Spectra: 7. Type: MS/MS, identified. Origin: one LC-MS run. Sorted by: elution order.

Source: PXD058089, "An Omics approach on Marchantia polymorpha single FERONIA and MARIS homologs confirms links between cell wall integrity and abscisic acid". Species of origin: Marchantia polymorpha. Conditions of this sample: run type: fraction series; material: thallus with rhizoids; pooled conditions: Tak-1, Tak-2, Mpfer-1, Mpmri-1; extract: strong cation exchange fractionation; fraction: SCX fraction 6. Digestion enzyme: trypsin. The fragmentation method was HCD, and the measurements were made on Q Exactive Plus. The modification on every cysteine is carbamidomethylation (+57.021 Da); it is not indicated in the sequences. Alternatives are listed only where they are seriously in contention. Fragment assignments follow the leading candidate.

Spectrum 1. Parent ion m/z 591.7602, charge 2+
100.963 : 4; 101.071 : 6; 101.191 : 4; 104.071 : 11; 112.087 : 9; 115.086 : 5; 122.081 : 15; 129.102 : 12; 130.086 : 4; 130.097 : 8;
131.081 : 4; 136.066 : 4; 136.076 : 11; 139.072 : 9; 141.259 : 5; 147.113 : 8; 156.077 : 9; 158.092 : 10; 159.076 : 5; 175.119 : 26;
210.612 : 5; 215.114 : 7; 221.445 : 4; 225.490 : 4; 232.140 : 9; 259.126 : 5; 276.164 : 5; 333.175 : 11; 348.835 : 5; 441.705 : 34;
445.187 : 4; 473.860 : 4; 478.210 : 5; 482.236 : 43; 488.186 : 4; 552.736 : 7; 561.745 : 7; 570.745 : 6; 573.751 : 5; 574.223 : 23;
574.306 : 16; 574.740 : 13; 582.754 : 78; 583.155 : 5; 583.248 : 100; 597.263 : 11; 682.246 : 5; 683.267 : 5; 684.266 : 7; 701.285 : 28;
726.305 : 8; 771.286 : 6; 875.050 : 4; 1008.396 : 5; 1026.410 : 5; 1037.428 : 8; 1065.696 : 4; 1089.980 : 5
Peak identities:
prec-NH3(2+)	583.248
prec-H2O(2+)	582.754
y4	482.236
y7(2+)	441.705
b6	701.285
y1	175.119
imm(Y)	136.076
y5	597.263
a2	158.092
y2	232.140
imm(R-NH3)	112.087
y6	726.305
y9-NH3	1037.428
y2-NH3	215.114
b6-NH3	684.266
a1	101.071
b7-NH3	771.286
b9	1008.396
b6-H2O	683.267
Proposed sequence: QGDREDSYGR, 0.99

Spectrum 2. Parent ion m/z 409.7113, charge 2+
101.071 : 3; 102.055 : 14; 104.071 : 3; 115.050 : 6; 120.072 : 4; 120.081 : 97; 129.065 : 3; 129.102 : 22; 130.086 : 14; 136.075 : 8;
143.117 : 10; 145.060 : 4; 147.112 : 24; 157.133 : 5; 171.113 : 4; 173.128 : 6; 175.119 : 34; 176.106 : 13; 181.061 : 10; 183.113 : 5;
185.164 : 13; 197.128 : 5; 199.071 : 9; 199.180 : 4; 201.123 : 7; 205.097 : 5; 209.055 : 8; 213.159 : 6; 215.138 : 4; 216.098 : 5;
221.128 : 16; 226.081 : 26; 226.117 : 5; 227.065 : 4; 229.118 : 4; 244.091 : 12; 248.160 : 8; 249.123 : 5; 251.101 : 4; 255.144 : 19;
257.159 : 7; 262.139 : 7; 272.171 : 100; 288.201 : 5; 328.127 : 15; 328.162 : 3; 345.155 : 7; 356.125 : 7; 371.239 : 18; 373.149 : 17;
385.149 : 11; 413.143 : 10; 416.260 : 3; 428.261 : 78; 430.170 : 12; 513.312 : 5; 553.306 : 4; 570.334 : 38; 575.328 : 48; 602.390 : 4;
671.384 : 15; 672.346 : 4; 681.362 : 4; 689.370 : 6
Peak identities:
y2	272.171
imm(F)	120.081
y4	428.261
y5	575.328
y1	175.119
b2-H2O	226.081
y2-NH3	255.144
y3	371.239
b3-H2O	373.149
a1	102.055
b4-H2O	430.170
b2	244.091
y6	689.370
internal-FG	205.097
internal-VP	197.128
a2	216.098
b2-NH3	227.065
y6-NH3	672.346
Proposed sequence: ENFGVPR, 0.99

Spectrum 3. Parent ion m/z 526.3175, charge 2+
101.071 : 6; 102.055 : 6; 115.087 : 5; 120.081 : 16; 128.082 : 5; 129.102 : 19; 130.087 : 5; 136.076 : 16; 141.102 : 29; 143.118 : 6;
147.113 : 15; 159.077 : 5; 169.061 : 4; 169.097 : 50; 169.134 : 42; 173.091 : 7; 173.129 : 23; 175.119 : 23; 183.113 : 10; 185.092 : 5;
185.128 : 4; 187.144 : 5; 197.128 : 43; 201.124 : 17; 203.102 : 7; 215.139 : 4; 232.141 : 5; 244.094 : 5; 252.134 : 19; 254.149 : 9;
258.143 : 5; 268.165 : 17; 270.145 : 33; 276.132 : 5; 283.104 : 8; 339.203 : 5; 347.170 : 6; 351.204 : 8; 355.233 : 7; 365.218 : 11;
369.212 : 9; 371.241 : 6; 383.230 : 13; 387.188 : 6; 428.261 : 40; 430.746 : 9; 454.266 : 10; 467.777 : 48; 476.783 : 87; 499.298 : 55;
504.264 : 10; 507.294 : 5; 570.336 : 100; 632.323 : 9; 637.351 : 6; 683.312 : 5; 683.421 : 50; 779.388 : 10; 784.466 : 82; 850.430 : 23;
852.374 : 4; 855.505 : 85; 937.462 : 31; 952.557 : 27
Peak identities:
y6	570.336
y10(2+)	476.783
y9	855.505
y8	784.466
y5	499.298
internal-PA	169.097
y7	683.421
y10-H2O(2+)	467.777
b2	197.128
a2	169.134
y4	428.261
internal-PAT	270.145
internal-PA-CO	141.102
y10	952.557
y1	175.119
internal-PAT-H2O	252.134
b3	268.165
internal-PATL	383.230
internal-PATLA	454.266
internal-GPV	254.149
b4	369.212
b4-H2O	351.204
internal-AT	173.091
y3	371.241
internal-TL-CO	187.144
internal-LA	185.128
internal-TL	215.139
Proposed sequence: VPATLAAGPVR, 0.99
Probably co-isolated: ISAFQVEEK/2 at m/z 525.78, with y1 147.113, b2 201.124, y4 504.264, y5 632.323, y6 779.388, y7 850.430, y8 937.462

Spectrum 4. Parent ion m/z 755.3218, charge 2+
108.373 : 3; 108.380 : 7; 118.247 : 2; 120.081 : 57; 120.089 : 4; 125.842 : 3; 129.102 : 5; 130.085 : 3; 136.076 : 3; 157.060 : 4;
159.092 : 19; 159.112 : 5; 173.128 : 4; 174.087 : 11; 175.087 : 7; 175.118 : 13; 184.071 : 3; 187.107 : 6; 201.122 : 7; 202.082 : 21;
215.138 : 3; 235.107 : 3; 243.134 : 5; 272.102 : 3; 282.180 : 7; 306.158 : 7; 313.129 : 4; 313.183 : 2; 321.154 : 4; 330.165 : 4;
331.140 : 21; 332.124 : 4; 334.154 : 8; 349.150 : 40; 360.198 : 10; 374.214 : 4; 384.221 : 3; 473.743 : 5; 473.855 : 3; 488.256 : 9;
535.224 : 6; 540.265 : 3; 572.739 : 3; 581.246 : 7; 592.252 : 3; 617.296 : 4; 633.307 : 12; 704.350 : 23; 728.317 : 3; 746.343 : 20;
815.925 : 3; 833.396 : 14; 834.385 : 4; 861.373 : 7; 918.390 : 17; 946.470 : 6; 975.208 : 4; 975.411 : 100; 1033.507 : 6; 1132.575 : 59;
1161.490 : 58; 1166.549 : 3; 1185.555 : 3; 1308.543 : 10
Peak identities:
y9	975.411
y10	1161.490
imm(F)	120.081
b3	349.150
b3-H2O	331.140
b2	202.082
y6	746.343
imm(W)	159.092
y8	918.390
y1	175.118
a2	174.087
y3	360.198
y4	488.256
internal-FW	334.154
internal-FW-CO	306.158
y7	861.373
y10(2+)	581.246
b4	535.224
y5	617.296
b3-NH3	332.124
a3	321.154
internal-SF	235.107
y10-NH3(2+)	572.739
b2-H2O	184.071
b5	592.252
Proposed sequence: NSFWGGDEEQGQR, 0.99

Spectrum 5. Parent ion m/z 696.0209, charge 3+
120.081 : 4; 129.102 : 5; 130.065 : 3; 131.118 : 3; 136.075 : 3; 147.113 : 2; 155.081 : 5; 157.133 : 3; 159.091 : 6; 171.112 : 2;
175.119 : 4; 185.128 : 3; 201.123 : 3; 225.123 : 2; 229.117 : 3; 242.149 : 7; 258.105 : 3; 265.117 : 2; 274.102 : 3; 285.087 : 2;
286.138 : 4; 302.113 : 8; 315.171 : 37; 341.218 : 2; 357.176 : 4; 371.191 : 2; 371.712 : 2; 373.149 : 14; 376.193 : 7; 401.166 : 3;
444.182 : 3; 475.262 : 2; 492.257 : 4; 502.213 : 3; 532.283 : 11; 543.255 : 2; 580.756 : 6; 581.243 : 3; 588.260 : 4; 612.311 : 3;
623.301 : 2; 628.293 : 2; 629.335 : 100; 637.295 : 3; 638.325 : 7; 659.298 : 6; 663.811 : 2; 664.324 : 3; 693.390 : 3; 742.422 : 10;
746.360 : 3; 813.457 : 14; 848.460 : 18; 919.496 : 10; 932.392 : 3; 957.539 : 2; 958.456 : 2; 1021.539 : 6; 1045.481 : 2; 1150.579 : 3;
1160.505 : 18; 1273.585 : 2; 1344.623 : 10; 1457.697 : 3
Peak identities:
y7	629.335
y7(2+)	315.171
b12	1160.505
y9	813.457
y6	532.283
b14	1344.623
y8	742.422
y4	376.193
b12(2+)	580.756
b7	659.298
internal-PG	155.081
b6	588.260
y1	175.119
internal-GDL	286.138
internal-DL	229.117
internal-IA-CO	157.133
b10	932.392
internal-DL-CO	201.123
b13(2+)	637.295
y7-NH3	612.311
b15	1457.697
internal-TGD	274.102
internal-GDLD	401.166
internal-IA	185.128
b13	1273.585
b11	1045.481
y5	475.262
b14-H2O(2+)	663.811
y8(2+)	371.712
b13-H2O(2+)	628.293
Proposed sequence: SKDADAATGDLDIAIPGVGSGR, 0.99

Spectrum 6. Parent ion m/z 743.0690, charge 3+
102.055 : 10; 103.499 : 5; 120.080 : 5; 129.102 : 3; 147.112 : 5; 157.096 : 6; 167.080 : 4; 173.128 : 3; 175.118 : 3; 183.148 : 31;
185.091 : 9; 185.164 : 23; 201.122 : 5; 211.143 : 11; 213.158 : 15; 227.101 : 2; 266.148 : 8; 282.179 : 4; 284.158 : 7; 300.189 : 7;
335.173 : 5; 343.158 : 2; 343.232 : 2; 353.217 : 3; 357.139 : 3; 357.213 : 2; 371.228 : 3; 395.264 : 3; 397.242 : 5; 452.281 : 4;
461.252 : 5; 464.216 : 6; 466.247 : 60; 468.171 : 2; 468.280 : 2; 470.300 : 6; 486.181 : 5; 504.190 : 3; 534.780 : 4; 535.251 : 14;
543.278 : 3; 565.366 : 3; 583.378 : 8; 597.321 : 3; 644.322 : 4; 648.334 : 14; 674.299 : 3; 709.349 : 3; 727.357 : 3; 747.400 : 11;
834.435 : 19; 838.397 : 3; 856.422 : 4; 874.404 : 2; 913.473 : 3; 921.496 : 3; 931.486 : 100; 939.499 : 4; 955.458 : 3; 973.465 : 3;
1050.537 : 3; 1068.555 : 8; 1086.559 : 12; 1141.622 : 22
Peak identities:
y9	931.486
y9(2+)	466.247
internal-PI-CO	183.148
a2	185.164
y11	1141.622
y8	834.435
b2	213.158
y5	535.251
y6	648.334
b11	1086.559
internal-PI	211.143
y7	747.400
imm(E)	102.055
internal-PS	185.091
b11-H2O	1068.555
internal-PSV-H2O	266.148
b6	583.378
b3	300.189
internal-PSV	284.158
y4	464.216
internal-PS-CO	157.096
y1	147.112
internal-IS	201.122
y3	335.173
internal-IPSV	397.242
internal-PS-H2O	167.080
b5-H2O	452.281
b3-H2O	282.179
internal-ISLG	371.228
y1-H2O	129.102
internal-PSVIAE	597.321
b6-H2O	565.366
y9-H2O	913.473
internal-IS-CO	173.128
b4-H2O	395.264
internal-PSVIA	468.280
internal-GIGD	343.158
internal-EP	227.101
Proposed sequence: VISLGIGDTTEPIPSVIAEGMK, 0.99

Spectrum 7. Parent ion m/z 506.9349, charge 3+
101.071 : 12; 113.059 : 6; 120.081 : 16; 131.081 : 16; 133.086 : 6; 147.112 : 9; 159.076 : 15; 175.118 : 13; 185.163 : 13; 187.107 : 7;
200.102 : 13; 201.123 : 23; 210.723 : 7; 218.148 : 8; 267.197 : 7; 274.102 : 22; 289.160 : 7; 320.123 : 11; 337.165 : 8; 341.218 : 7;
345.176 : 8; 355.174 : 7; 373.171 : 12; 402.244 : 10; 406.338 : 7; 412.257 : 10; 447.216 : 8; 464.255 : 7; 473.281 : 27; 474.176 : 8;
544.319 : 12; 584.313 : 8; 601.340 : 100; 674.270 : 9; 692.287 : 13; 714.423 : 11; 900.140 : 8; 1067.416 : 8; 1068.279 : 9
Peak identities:
y6	601.340
y4	473.281
b3	274.102
imm(F)	120.081
a2	131.081
b2	159.076
y1	175.118
internal-GAA	200.102
b7	692.287
b4	373.171
y5	544.319
internal-FGD	320.123
y7	714.423
y3	402.244
b7-H2O	674.270
y6-NH3	584.313
a4	345.176
y2	289.160
Proposed sequence: SADVFGDLLGAALNR, 0.99